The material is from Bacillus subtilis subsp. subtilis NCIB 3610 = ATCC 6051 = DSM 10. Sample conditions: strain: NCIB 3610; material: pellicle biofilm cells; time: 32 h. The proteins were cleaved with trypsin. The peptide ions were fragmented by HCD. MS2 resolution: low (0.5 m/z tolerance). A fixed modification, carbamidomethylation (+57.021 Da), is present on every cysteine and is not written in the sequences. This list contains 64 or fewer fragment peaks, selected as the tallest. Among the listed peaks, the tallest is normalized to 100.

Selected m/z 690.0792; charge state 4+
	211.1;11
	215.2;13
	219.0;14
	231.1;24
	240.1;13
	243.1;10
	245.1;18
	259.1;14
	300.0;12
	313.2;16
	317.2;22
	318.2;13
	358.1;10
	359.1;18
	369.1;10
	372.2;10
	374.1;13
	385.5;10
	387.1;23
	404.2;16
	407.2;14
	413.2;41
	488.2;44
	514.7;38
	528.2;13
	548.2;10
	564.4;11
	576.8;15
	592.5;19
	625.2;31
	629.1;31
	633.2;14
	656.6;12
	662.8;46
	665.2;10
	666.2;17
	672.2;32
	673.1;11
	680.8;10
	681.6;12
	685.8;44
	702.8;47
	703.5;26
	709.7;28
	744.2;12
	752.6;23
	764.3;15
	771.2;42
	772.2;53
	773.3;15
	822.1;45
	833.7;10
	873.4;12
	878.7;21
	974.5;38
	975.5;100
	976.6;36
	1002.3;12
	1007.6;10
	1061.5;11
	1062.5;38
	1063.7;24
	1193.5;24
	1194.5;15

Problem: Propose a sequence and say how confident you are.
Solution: [Gln->pyro-Glu]-QFDEKLEELTHFVRDDFPDTHR
Confidence: firm, 99%

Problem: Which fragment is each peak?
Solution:
231.1 a2
259.1 b2
313.2 y5^2
374.1 b3
413.2 y3
514.7 y12^3
528.2 y4
625.2 y5
629.1 y15^3 or y10^2
662.8 b16^3
672.2 y16^3
685.8 p-H2O^4
702.8 y11^2
709.7 y17^3
744.2 b6
752.6 y18^3
771.2 y12^2
772.2 y6
773.3 y6 iso1
822.1 y13^2
873.4 b7
878.7 y14^2 or b14^2
1002.3 y8 or b8
1007.6 y16^2

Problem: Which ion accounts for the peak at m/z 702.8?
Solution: The peak at m/z 702.8 comes from y11^2, that is, the last 11 residues (FVRDDFPDTHR), charge 2+.

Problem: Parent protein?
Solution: N-acetyl-S-alkylcysteine monooxygenase (cmoO, O34846), residues 130 to 151.

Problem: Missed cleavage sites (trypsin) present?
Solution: Uncut after K5 and R14; total 2.